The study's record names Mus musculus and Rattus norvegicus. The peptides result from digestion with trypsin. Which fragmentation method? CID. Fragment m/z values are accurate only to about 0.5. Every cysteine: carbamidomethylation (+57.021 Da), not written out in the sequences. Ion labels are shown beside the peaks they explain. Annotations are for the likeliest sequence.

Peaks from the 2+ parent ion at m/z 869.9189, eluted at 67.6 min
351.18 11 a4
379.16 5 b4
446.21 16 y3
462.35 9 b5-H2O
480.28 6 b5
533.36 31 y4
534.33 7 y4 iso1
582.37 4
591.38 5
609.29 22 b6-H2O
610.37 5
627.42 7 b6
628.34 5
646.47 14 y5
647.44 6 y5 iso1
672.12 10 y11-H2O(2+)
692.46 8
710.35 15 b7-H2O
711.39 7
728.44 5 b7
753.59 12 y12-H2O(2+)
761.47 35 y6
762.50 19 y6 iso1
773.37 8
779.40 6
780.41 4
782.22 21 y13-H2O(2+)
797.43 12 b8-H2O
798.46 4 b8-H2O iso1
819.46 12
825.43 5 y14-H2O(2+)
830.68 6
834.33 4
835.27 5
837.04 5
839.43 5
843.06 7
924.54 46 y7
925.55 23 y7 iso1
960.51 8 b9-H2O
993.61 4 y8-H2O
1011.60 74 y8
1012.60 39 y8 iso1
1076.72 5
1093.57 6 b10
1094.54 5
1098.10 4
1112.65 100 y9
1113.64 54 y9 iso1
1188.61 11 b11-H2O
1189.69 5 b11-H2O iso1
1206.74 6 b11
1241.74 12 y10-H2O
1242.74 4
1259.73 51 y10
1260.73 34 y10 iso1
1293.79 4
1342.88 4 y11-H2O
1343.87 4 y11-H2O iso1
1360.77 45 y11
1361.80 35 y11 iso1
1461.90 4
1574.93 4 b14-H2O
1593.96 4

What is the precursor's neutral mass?
The m/z less the proton mass (1.00728), all multiplied by 2, is 1737.823 Da.

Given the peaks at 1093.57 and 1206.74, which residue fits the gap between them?
The observed gap, 113.17, agrees with the residue mass of leucine or isoleucine (L/I), 113.08.

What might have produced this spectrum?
{"ASGYTFTSYDISWIK": 0.99}

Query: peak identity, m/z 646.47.
m/z 646.47: y5, the last 5 residues (ISWIK), charge 1+.

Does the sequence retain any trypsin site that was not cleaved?
It has none.

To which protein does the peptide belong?
RCG64221 (rCG_64221, A6KDK3, Rattus norvegicus), residues 43 to 57; it is shared, with other genes numbering 3.

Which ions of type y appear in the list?
y3, y4, y5, y6, y7, y8, y9, y10 and y11.